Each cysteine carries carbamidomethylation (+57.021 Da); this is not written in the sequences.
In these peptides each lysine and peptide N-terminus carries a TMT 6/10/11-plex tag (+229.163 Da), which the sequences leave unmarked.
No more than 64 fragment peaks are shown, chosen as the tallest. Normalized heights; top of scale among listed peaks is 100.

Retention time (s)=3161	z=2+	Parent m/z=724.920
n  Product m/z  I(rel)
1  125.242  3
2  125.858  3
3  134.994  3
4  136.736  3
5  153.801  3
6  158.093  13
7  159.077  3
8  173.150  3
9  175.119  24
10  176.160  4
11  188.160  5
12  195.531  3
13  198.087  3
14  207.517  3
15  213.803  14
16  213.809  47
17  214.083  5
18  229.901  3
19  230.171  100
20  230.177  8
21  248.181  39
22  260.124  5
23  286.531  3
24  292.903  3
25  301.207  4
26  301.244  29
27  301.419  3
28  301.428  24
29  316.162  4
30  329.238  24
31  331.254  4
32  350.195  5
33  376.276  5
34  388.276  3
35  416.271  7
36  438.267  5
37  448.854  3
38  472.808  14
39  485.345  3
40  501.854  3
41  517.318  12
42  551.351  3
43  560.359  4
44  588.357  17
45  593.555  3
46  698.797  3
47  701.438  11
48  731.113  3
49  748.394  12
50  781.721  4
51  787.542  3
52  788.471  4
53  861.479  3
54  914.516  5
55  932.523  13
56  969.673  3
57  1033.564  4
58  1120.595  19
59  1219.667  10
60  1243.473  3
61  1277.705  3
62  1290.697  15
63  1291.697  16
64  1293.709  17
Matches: {"VSTALSGSALTGR": "near certain, 99%"}
Elemental formula: C58[13C]4H110N17[15N]O21; Monoisotopic mass: 1447.8197 Da
What each peak is: y1-17 at 158.093; y1 at 175.119; cleaved tag at 230.171; int STA at 260.124; a1 at 301.244; y3-17 at 316.162; b1 at 329.238; a2 at 388.276; b2 at 416.271; b3 at 517.318; a4 at 560.359; b4 at 588.357; b5 at 701.438; y8 at 748.394; b6 at 788.471; y9 at 861.479; b8-18 at 914.516; b8 at 932.523; y11 at 1033.564; y12 at 1120.595

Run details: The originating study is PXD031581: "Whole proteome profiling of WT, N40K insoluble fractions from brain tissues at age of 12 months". This one is from Mus musculus. Sample conditions: run type: fraction series; material: hippocampus; time: 12 months of age; extract: RIPA-insoluble fraction (8 M urea, 2% SDS); tmt mix: wild type and N40K transgenic; fraction: 15. The proteins underwent trypsin digestion. Peptides were fragmented with HCD and the spectra were recorded on Q Exactive HF.